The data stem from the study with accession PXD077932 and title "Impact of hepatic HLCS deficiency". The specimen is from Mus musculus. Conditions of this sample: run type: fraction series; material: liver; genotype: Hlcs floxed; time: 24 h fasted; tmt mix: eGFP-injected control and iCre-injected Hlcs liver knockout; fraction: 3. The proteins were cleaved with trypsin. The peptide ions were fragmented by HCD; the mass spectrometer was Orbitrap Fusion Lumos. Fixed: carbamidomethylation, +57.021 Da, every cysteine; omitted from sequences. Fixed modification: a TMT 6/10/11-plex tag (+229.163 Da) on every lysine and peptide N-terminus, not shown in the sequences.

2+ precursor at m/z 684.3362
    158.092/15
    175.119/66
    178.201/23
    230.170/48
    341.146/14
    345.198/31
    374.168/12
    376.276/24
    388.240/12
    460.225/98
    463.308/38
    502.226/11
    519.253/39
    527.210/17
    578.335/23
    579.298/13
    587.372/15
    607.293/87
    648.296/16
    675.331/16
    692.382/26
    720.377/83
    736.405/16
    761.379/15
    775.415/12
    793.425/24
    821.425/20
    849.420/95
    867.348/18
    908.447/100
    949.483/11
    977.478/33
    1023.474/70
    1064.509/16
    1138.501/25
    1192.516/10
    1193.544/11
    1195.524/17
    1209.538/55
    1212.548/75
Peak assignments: 175.119 is y1 +R, 519.253 is y4 +QSE, 648.296 is y5 +E, 761.379 is y6 +L, 908.447 is y7 +F, 1023.474 is y8 +D, 345.198 is b1 +D, 460.225 is b2 +D, 607.293 is b3 +F, 720.377 is b4 +L, 849.420 is b5 +E, 977.478 is b6 +Q, 1064.509 is b7 +S, 1193.544 is b8 +E, 158.092 is y1-NH3, 374.168 is y3-NH3, 502.226 is y4-NH3, 579.298 is a3, 692.382 is a4, 821.425 is a5, 949.483 is a6, 675.331 is precursor-H2O²⁺, 230.170 is cleaved tag
Shortlist:
1. DDFLEQSER, probability 0.99
PTMs: only the fixed ones; Formula: C55[13C]4H91N14[15N]O22; Protein: Alpha-2-antiplasmin (Serpinf2, Q61247); Residues: 176-184; Taxon: Mus musculus; Order not shown by the fragments: none